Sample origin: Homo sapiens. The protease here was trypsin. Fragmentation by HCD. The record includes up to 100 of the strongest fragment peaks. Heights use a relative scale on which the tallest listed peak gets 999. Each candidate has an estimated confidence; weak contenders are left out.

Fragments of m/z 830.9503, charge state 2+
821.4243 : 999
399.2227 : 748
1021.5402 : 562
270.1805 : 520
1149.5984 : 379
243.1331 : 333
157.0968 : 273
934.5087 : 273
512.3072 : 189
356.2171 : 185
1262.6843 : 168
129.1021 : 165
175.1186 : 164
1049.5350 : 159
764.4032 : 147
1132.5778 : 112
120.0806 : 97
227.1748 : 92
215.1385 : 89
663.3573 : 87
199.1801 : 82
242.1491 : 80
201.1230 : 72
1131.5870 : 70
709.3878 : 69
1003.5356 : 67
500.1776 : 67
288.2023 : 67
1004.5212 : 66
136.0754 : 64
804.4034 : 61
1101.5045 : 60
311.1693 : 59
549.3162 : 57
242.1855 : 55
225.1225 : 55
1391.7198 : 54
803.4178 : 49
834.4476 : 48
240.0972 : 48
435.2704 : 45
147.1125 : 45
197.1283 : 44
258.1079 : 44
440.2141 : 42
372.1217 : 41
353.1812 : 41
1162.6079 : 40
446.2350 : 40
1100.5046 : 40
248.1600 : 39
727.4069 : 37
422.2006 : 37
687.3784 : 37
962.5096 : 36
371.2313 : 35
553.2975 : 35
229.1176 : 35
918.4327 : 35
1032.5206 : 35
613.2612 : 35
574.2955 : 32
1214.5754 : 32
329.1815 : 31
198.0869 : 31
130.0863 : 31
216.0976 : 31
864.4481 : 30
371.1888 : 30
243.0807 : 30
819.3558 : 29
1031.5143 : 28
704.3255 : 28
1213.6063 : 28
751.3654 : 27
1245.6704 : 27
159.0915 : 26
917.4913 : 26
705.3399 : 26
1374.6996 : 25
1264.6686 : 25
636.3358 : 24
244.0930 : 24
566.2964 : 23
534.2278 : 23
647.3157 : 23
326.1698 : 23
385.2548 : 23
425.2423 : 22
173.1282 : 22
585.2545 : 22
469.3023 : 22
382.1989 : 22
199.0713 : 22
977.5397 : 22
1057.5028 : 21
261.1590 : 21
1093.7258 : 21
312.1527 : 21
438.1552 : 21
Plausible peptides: {"(+43.01)-LLELQSIGTNNFLR": "99%"}
Mods: carbamylation on the N-terminus
Formula: C73H121N21O23
Theoretical neutral mass: 1659.8944 Da
Precursor error: -5.0 ppm
Stretches of unproven order: none
Peaks accounted for:
y(7): 821.4243
b(3): 399.2227
y(9): 1021.5402
b(2): 270.1805
y(10): 1149.5984
int LE: 243.1331
b(1): 157.0968
y(8): 934.5087
b(4): 512.3072
int LEL: 356.2171
y(11): 1262.6843
a(1): 129.1021
y(1): 175.1186
y(6): 764.4032
y(10)-NH3: 1132.5778
F immonium: 120.0806
int LE-CO: 215.1385
y(5): 663.3573
int LQ: 242.1491
int SI: 201.1230
y(10)-H2O: 1131.5870
b(6)-H2O: 709.3878
y(9)-H2O: 1003.5356
y(2): 288.2023
y(9)-NH3: 1004.5212
y(7)-NH3: 804.4034
int LQS-H2O: 311.1693
y(4): 549.3162
a(2): 242.1855
int LE-H2O: 225.1225
y(12): 1391.7198
y(7)-H2O: 803.4178
y(3): 435.2704
int ELQ-H2O: 353.1812
a(3): 371.2313
int LQS: 329.1815
int QS-H2O: 198.0869
int QS: 216.0976
int ELQ: 371.1888
y(12)-NH3: 1374.6996
y(10)-H2O++: 566.2964
int SI-CO: 173.1282
int FL: 261.1590